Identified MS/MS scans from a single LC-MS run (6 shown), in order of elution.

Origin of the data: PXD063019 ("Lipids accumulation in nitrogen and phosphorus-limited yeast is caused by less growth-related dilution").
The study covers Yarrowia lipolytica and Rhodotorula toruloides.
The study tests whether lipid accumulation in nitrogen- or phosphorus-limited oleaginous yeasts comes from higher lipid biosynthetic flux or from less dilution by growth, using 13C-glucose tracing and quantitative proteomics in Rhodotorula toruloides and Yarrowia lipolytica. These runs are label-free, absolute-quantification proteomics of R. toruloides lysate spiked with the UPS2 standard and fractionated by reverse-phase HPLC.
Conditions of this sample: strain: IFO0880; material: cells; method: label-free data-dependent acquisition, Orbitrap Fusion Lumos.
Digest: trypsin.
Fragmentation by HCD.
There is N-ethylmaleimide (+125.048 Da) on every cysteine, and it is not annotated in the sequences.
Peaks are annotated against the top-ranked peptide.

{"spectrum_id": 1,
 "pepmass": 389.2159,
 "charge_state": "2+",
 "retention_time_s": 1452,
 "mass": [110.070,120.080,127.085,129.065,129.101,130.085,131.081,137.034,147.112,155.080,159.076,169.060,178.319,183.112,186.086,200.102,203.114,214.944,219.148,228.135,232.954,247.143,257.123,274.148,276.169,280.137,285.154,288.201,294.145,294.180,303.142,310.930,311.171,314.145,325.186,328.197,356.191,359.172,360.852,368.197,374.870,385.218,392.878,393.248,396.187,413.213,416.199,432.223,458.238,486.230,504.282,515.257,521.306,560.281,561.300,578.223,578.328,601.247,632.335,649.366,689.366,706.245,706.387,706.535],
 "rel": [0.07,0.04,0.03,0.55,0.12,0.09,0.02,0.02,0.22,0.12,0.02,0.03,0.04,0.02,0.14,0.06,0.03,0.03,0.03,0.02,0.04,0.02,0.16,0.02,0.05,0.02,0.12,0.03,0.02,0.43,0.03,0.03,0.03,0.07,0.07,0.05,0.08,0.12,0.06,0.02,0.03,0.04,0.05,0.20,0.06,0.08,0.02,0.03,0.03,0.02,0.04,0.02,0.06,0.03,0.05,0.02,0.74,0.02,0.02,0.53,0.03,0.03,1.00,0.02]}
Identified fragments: 120.080: imm. F | 129.065: b2 | 129.101: y1-18 | 130.085: y1-17 | 147.112: y1 | 186.086: int(GQ) | 200.102: b3 | 219.148: int(VF-28) | 228.135: int(QV) | 247.143: int(VF) | 257.123: b4 | 276.169: y2-18 | 285.154: int(GQV) | 294.180: y2 | 314.145: int(GAGQ) | 325.186: y6^2+ | 356.191: int(AGQV) | 393.248: y3 | 432.223: int(GQVF) | 504.282: y4-17 | 521.306: y4 | 561.300: y5-17 | 578.328: y5 | 632.335: y6-17 | 649.366: y6 | 689.366: y7-17 | 706.387: y7
What it could be:
* AGAGQVFK, 99%
Chemical formula: C35H56N10O10; Calculated mass: 776.4181 Da

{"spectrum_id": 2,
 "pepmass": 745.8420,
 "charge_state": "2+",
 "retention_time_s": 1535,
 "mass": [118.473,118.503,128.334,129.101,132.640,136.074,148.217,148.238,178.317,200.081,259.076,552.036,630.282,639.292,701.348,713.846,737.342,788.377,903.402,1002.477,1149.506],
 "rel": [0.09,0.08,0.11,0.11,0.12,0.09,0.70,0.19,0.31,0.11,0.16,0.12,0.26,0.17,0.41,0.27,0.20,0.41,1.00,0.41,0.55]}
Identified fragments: 129.101: y1-18 | 630.282: y11-18^2+ | 639.292: y11^2+ | 701.348: y6 | 713.846: precursor-64^2+ | 737.342: precursor-17^2+ | 788.377: y7 | 903.402: y8 | 1002.477: y9 | 1149.506: y10
What it could be:
* GGVQM(ox)VDSPEQAEK, 90%
Chemical formula: C60H99N17O25S; Calculated mass: 1489.6719 Da

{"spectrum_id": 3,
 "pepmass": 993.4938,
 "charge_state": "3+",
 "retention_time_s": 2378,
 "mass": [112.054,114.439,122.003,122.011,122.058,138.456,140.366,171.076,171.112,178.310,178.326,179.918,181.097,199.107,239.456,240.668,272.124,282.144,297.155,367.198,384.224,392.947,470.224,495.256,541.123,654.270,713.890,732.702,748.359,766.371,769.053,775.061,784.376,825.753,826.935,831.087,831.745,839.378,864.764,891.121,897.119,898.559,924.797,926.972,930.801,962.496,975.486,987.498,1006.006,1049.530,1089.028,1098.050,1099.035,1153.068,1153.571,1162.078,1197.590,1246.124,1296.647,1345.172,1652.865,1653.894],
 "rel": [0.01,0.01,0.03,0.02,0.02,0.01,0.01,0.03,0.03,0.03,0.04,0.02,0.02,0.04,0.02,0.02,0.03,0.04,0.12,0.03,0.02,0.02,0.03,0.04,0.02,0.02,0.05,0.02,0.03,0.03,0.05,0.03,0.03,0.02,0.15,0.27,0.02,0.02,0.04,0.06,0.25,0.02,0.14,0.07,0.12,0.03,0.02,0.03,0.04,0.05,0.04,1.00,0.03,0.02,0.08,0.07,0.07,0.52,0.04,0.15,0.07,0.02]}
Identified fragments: 171.076: b2-18 | 171.112: int(GL) | 181.097: int(TP-18) | 199.107: int(TP) | 272.124: b3-18 | 297.155: int(PAQ) | 367.198: int(PTPA) | 470.224: b5-18 | 495.256: int(PTPAQ) | 713.890: y14^2+ | 766.371: b8-18 | 784.376: b8 | 826.935: y16^2+ | 897.119: y27^3+ | 926.972: y18^2+ | 930.801: y28^3+ | 962.496: y19^2+ | 987.498: precursor-18^3+ | 1006.006: y20^2+ | 1049.530: y21^2+ | 1098.050: y22^2+ | 1153.068: y23-18^2+ | 1153.571: y23-17^2+ | 1162.078: y23^2+ | 1246.124: y25^2+ | 1296.647: y26^2+ | 1345.172: y27^2+ | 1652.865: y16
What it could be:
* TSTPTPAQPSSAAEPESPTRPATAAQGLEK, 90%
Chemical formula: C125H204N36O48; Calculated mass: 2977.4629 Da; Taxon: Rhodotorula toruloides

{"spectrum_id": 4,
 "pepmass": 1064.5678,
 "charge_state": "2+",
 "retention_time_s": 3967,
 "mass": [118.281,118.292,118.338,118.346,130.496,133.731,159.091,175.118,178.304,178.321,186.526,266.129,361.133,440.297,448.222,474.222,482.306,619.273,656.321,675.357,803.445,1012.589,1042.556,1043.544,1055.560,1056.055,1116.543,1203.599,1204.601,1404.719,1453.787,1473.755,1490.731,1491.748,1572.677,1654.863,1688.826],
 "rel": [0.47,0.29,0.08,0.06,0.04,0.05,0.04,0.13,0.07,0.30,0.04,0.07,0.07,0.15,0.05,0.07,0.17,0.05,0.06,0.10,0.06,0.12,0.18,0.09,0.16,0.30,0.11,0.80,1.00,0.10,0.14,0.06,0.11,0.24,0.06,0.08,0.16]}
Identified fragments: 159.091: imm. W | 175.118: y1 | 440.297: b4 | 675.357: y5 | 1012.589: b9 | 1055.560: precursor-18^2+ | 1056.055: precursor-17^2+ | 1116.543: y9 | 1453.787: b13 | 1490.731: y12 | 1688.826: y14
What it could be:
* LGLRPTVFQPNTEWSQVR, 90%
Chemical formula: C96H150N28O27; Calculated mass: 2127.1225 Da

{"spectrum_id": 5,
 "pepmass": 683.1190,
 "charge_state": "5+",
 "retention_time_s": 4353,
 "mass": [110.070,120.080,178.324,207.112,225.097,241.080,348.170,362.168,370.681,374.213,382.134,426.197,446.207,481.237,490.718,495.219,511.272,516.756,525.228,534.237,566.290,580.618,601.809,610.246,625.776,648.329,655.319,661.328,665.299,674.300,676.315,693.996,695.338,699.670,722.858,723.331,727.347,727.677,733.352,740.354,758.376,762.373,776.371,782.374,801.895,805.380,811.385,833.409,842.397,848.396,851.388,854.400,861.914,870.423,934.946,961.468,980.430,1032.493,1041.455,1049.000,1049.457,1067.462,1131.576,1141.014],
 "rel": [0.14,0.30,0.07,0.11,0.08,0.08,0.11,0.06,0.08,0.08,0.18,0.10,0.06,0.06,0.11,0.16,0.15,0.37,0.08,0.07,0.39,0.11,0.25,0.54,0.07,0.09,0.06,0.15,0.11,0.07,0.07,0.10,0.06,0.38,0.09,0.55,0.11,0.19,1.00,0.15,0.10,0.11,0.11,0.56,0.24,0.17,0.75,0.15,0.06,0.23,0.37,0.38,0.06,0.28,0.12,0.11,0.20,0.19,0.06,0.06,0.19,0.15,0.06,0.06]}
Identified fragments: 110.070: imm. H | 120.080: imm. F | 225.097: int(HS) | 362.168: b6^2+ | 374.213: y3 | 382.134: b3 | 426.197: b7^2+ | 481.237: y8^2+ | 490.718: b8^2+ | 495.219: b4 | 511.272: y4 | 516.756: y9^2+ | 525.228: b9-18^2+ | 534.237: b9^2+ | 566.290: y10^2+ | 580.618: y16^3+ | 601.809: y11^2+ | 610.246: b5 | 648.329: y5 | 661.328: y18^3+ | 695.338: a6 | 699.670: y19^3+ | 722.858: y13^2+ | 723.331: b6 | 733.352: y20^3+ | 758.376: y14^2+ | 762.373: y6 | 782.374: y21^3+ | 801.895: y15^2+ | 811.385: y22^3+ | 833.409: y7 | 851.388: b7 | 854.400: y23^3+ | 861.914: y16-17^2+ | 870.423: y16^2+ | 934.946: y17^2+ | 961.468: y8 | 980.430: b8 | 1041.455: b18^2+ | 1049.000: y19^2+ | 1049.457: b9-18 | 1067.462: b9 | 1131.576: y10
What it could be:
* DEHIDLQESFTDLEHSANQAVAQANHHQAR, 99%
Chemical formula: C142H215N47O52; Calculated mass: 3410.5624 Da

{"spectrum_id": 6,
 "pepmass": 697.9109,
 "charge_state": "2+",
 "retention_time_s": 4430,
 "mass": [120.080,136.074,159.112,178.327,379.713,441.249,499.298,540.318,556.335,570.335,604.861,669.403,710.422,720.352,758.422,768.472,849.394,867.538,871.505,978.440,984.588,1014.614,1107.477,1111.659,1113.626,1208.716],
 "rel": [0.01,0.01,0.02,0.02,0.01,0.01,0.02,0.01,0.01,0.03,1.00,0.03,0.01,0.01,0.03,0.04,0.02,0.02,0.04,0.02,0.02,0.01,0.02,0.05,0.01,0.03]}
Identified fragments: 120.080: imm. F | 159.112: a2 | 441.249: int(VPPF) | 499.298: y5 | 540.318: int(PPFVV) | 556.335: y11^2+ | 570.335: y6 | 604.861: y12^2+ | 669.403: y7 | 768.472: y8 | 867.538: y9 | 1014.614: y10 | 1111.659: y11 | 1208.716: y12
What it could be:
* SVPPFVVVAGVPAR, 99%
Chemical formula: C66H107N17O16; Calculated mass: 1393.8082 Da